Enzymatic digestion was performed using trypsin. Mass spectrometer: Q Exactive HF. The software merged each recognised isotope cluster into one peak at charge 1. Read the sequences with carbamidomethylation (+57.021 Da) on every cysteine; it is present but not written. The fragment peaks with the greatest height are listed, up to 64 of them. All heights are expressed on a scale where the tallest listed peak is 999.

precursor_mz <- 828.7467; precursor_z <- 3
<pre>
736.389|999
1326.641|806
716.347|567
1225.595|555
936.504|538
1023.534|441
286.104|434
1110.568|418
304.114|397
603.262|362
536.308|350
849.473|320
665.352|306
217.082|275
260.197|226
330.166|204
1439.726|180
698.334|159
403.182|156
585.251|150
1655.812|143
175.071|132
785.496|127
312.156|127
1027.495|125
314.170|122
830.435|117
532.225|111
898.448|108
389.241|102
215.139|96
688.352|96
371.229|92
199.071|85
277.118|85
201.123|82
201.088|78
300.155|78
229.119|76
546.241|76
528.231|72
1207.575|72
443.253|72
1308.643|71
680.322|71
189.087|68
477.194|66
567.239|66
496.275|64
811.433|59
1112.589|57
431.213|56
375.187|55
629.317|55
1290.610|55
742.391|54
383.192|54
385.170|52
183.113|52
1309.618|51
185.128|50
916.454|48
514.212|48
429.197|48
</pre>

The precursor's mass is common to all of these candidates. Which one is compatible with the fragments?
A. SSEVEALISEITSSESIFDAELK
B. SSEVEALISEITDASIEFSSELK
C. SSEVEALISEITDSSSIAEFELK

Answer: C (SSEVEALISEITDSSSIAEFELK).

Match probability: 99%
Peak assignments: 175.07 -> b2+ | 183.11 -> internal IS-H2O | 185.13 -> internal AL | 189.09 -> internal SE-CO | 199.07 -> internal SE-H2O | 201.09 -> internal EA | 201.12 -> internal IS | 215.14 -> internal IT | 217.08 -> internal SE | 229.12 -> internal EV | 260.20 -> y2+ | 277.12 -> internal EF | 286.10 -> b3-H2O+ | 300.16 -> internal VEA | 304.11 -> b3+ | 312.16 -> internal ISE-H2O | 314.17 -> internal EAL | 330.17 -> internal ISE | 371.23 -> y3-H2O+ | 375.19 -> a4+ | 385.17 -> b4-H2O+ | 389.24 -> y3+ | 403.18 -> b4+ | 429.20 -> internal EVEA | 431.21 -> internal SEIT | 443.25 -> internal LISE | 477.19 -> internal AEFE | 514.21 -> b5-H2O+ | 532.23 -> b5+ | 536.31 -> y4+ | 585.25 -> b6-H2O+ | 603.26 -> b6+ | 665.35 -> y5+ | 688.35 -> a7+ | 698.33 -> b7-H2O+ | 716.35 -> b7+ | 736.39 -> y6+ | 849.47 -> y7+ | 898.45 -> b9-H2O+ | 916.45 -> b9+ | 936.50 -> y8+ | 1023.53 -> y9+ | 1027.50 -> b10-H2O+ | 1110.57 -> y10+ | 1207.58 -> y11-H2O+ | 1225.60 -> y11+ | 1308.64 -> y12-H2O+ | 1309.62 -> y12-NH3+ | 1326.64 -> y12+ | 1439.73 -> y13+ | 1655.81 -> y15+